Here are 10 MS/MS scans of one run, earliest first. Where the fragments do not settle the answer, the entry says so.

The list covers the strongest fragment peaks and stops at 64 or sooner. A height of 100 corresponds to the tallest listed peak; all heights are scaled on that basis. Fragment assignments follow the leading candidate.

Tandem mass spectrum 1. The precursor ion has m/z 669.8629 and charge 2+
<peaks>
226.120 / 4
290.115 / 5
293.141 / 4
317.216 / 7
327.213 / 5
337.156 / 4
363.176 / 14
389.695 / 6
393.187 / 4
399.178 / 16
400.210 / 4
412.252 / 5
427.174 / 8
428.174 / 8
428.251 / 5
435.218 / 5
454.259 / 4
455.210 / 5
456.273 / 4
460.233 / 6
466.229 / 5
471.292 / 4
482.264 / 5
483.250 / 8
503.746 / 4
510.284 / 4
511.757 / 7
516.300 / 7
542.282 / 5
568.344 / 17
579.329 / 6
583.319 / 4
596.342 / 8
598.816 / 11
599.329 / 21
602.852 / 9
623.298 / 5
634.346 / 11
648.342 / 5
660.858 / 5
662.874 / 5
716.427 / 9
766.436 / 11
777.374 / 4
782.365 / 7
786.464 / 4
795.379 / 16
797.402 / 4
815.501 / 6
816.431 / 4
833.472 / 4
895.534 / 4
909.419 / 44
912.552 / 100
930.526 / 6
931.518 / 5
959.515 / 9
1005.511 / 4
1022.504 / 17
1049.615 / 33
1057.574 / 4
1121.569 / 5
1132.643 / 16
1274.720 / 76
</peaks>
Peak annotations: y3 +VAK at 317.216 | y7 at 716.427 | y8 +V at 815.501 | y9 +P at 912.552 | y10 +H at 1049.615 | y11++ +M(+15.99) at 598.816 | y12++ +A at 634.346 | b3 +AAM(+15.99) at 290.115 | b4 +H at 427.174 | b6 +PV at 623.298 | b8 +TA at 795.379 | b9 +N at 909.419 | b9++ at 455.210 | b10 +L at 1022.504 | b10++ at 511.757 | b11 +V at 1121.569 | y9-NH3 at 895.534 | y10-H2O++ at 516.300 | y11-CH4SO at 1132.643 | b3-CH4SO at 226.120 | b4-CH4SO at 363.176 | b8-H2O at 777.374 | b11-CH4SO at 1057.574 | a4 at 399.178 | precursor-H2O++ at 660.858
First choice: AAM(+15.99)HPVTANLVAK
Confidence: 0.99
Mass error: -1.0 ppm

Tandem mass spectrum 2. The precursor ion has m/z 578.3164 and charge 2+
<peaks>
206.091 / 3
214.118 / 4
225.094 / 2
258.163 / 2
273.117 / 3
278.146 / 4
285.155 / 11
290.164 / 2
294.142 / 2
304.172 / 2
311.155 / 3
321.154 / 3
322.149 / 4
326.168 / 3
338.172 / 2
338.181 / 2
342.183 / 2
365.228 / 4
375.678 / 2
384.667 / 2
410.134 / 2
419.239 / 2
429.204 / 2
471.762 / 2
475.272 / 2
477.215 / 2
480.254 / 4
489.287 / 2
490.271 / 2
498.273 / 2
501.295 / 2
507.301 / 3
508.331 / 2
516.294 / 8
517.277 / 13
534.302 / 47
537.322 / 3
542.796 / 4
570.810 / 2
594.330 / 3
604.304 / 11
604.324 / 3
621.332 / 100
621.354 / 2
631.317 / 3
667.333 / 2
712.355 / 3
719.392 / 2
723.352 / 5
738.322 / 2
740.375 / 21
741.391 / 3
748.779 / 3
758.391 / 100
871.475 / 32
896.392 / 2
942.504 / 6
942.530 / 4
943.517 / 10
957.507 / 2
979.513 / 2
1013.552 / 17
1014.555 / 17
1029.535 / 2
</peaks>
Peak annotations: y2 +YR at 338.181 | y4 +PV at 534.302 | y5 +S at 621.332 | y6 +H at 758.391 | y7 +L at 871.475 | y8 +A at 942.504 | y8++ at 471.762 | y9 +A at 1013.552 | y10++ +A at 542.796 | b3 +AAA at 214.118 | b4 +A at 285.155 | y2-NH3 at 321.154 | y3-H2O at 419.239 | y4-H2O at 516.294 | y4-NH3 at 517.277 | y5-NH3 at 604.304 | y6-H2O at 740.375 | y9-H2O++ at 498.273 | b7-H2O at 604.324 | internal-HSP at 322.149 | y9 isotope at 1014.555
First choice: AAAALHSPVYR
Confidence: 0.99
Mass error: -1.2 ppm

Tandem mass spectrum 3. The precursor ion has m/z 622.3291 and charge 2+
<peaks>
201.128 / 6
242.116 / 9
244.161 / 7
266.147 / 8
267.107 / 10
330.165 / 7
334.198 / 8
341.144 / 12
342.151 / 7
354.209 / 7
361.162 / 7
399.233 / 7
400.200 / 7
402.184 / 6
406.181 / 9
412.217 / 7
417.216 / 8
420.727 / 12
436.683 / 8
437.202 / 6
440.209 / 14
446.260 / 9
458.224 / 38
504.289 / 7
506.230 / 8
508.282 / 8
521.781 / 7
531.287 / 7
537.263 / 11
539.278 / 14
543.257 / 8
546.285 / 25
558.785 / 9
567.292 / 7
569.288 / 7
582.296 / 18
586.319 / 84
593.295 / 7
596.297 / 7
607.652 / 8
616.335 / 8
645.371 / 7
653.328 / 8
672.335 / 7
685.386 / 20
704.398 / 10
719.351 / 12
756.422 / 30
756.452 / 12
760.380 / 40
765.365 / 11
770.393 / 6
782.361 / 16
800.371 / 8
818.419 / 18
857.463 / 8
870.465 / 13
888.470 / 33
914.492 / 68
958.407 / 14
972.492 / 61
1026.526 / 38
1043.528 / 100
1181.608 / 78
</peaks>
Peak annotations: y5 at 586.319 | y6 +V at 685.386 | y7 +A at 756.422 | y8 +T at 857.463 | y9 +G at 914.492 | y10 +E at 1043.528 | b3 +TVE at 330.165 | y5-NH3 at 569.288 | y8-NH3++ at 420.727 | internal-QDP at 341.144 | internal-VQDP at 440.209
First choice: TVEGTAVVQDPK
Confidence: 0.99
Mass error: -1.6 ppm

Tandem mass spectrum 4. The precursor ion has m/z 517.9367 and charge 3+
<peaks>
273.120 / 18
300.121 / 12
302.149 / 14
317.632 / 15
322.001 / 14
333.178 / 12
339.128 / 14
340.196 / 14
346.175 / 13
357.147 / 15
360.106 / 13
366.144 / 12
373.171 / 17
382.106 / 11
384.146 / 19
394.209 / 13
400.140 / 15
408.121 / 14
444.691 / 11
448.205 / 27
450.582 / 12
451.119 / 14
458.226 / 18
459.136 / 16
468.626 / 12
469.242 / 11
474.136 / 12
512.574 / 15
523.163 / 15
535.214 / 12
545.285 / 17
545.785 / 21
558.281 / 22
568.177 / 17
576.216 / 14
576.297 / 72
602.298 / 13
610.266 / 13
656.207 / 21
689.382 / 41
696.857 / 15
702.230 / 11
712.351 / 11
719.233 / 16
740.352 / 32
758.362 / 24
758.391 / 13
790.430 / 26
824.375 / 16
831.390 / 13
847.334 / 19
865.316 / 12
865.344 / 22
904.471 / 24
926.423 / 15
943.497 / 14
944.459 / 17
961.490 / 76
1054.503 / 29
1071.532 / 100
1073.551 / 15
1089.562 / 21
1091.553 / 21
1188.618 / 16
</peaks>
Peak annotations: y3 +EGK at 333.178 | y4 +D at 448.205 | y5 +K at 576.297 | y6 +L at 689.382 | y7 +T at 790.430 | y8 +N at 904.471 | y9 +G at 961.490 | y10 +Q at 1089.562 | y10++ at 545.285 | y11 +V at 1188.618 | y5-H2O at 558.281 | y9-H2O at 943.497 | y9-NH3 at 944.459 | y10-H2O at 1071.532 | b3-H2O at 346.175 | internal-GNT at 273.120 | internal-KDE at 373.171 | y10++ isotope at 545.785
First choice: LYSVQGNTLKDEGK
Confidence: 0.99
Mass error: -3.7 ppm

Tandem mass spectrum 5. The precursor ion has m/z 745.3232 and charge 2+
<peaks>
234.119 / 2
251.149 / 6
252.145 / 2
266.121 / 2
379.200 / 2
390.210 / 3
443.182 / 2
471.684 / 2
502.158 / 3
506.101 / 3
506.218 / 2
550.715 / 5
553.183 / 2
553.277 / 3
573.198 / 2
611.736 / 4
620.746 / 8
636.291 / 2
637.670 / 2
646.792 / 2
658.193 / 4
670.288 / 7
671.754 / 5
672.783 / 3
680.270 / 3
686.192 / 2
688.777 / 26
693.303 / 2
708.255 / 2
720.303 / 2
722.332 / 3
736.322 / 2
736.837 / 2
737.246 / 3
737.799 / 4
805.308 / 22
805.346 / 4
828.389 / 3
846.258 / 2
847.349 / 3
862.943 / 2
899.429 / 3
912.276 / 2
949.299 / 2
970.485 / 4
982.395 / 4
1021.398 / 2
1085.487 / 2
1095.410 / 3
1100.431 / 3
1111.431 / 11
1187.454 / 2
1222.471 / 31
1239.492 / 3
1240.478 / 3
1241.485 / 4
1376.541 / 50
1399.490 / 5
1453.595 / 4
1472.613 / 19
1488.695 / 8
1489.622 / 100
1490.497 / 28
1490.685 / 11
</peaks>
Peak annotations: y3 +TNR at 390.210 | y4 +Y at 553.277 | y6 +QF at 828.389 | y7 +A at 899.429 | y8 +A at 970.485 | y9 +D at 1085.487 | b9 at 1100.431 | b4-H2O at 502.158 | b5-H2O at 573.198 | precursor-H2O++ at 736.322
First choice: EM(+15.99)QDAAQFYTNR
Confidence: 0.90
Mass error: +1.0 ppm

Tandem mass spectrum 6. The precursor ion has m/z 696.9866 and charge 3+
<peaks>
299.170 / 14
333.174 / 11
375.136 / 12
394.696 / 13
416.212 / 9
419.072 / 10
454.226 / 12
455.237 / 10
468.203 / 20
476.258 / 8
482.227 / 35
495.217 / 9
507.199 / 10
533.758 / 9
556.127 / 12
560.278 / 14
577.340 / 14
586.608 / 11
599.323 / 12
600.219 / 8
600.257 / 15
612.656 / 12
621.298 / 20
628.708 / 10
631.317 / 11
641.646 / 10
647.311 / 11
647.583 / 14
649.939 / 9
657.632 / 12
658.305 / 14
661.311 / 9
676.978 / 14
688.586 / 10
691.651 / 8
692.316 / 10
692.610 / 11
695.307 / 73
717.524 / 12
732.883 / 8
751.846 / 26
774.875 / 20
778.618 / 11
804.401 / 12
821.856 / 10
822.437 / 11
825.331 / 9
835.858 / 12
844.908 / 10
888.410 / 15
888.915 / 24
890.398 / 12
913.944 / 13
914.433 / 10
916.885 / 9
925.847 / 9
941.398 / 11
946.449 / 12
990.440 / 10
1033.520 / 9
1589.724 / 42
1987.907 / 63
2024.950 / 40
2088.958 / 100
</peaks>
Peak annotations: y3 +EGK at 333.174 | y13++ at 695.307 | y14++ +I at 751.846 | y15 +S at 1589.724 | y16++ +V at 844.908 | y17++ +S at 888.410 | y19 +PD at 1987.907 | y4-CH4SO at 416.212 | b5-H2O at 482.227 | precursor at 2088.958 | y17++ isotope at 888.915
First choice: TPDSVSISPLSHSGPM(+15.99)M(+15.99)EGK
Confidence: 0.90
Mass error: -5.9 ppm

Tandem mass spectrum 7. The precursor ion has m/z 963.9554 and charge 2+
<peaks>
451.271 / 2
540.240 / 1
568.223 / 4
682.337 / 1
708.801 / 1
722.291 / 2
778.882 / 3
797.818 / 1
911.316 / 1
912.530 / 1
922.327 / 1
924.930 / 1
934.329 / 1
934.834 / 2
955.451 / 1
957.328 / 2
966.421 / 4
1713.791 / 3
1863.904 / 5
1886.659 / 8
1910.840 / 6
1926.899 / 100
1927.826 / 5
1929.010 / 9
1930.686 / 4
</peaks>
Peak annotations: y16 at 1713.791 | b5 at 568.223 | precursor-NH3++ at 955.451 | precursor at 1926.899
First choice: NVC(+57.02)GHPPVTDGM(+15.99)DTLGLK
Confidence: 0.60

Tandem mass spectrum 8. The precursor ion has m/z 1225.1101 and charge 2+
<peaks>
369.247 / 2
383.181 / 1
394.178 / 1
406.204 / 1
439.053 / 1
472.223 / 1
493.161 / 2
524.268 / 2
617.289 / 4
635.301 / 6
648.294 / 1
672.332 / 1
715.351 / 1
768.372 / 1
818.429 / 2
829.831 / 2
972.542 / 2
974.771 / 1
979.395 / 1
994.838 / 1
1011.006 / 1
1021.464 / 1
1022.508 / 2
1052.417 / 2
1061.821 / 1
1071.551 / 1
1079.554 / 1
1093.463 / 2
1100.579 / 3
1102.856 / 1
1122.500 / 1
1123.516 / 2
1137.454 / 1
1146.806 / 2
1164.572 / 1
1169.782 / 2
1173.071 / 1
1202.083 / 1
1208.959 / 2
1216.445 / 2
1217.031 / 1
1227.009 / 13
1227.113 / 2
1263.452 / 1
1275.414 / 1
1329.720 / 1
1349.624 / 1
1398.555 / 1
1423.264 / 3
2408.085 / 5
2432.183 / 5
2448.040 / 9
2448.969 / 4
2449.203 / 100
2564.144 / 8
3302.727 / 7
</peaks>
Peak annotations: y3 +SC(+57.02)K at 394.178 | y7 at 818.429 | y10 +PGQ at 1100.579 | y19++ at 1022.508 | b3 +YEL at 406.204 | b5 +TQ at 635.301 | b9 at 1021.464 | b10 +T at 1122.500 | b12 +VQ at 1349.624 | b5-H2O at 617.289 | precursor at 2449.203
First choice: YELTQPASMTVQPGQPLTISC(+57.02)K
Confidence: 0.90
Mass error: +1.1 ppm | From protein: Ig-like domain-containing protein (A0A674EJP1)

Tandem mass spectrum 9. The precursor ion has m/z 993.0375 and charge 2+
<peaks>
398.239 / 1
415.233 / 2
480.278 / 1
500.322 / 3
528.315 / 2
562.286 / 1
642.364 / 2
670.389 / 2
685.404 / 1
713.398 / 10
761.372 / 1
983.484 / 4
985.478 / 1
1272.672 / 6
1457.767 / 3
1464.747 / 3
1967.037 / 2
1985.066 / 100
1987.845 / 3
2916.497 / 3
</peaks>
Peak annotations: y12 at 1272.672 | y15 +GGA at 1457.767 | b4 at 415.233 | b5 +I at 528.315 | b7 +GG at 642.364 | b8 +A at 713.398 | a5 at 500.322 | a8 at 685.404 | precursor at 1985.066
First choice: APVFIGGAPESLLSEGIATR
Confidence: 0.60

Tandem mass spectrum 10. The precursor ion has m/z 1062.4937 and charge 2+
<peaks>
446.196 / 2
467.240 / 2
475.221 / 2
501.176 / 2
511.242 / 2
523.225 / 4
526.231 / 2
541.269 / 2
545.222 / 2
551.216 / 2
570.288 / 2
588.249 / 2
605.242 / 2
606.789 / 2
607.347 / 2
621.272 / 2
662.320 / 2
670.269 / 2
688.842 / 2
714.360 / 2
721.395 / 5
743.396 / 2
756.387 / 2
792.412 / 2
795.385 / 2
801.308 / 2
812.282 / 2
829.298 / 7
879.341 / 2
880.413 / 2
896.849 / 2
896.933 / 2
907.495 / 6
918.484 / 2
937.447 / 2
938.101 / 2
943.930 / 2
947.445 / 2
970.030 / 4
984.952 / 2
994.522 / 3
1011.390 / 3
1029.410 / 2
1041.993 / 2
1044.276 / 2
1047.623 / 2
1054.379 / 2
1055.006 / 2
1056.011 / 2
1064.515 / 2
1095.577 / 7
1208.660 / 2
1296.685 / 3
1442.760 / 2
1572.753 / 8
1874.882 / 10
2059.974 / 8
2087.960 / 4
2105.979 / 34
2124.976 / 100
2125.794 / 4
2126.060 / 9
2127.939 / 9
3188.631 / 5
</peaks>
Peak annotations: y5 at 607.347 | y6 +N at 721.395 | y8 +SV at 907.495 | y9 +S at 994.522 | y10 +T at 1095.577 | y11 +L at 1208.660 | y15++ at 880.413 | y17++ +GG at 937.447 | b5 at 551.216 | b7 +MM(+15.99) at 829.298 | b9 +SL at 1029.410 | b9-H2O at 1011.390 | a5 at 523.225 | a7 at 801.308
First choice: SYGGWMM(+15.99)SLTSSVNSM(+15.99)LLK
Confidence: 0.45
Not ruled out: SYGGWM(+15.99)MSLTSSVNSM(+15.99)LLK 0.40

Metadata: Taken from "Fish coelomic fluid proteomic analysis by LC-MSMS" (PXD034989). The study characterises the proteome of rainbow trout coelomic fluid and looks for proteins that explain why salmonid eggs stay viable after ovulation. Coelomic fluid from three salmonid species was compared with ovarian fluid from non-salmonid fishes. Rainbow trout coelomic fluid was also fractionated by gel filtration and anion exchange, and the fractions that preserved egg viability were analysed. The peptides come from proteins digested with trypsin. Measurements were performed with timsTOF Pro as the instrument.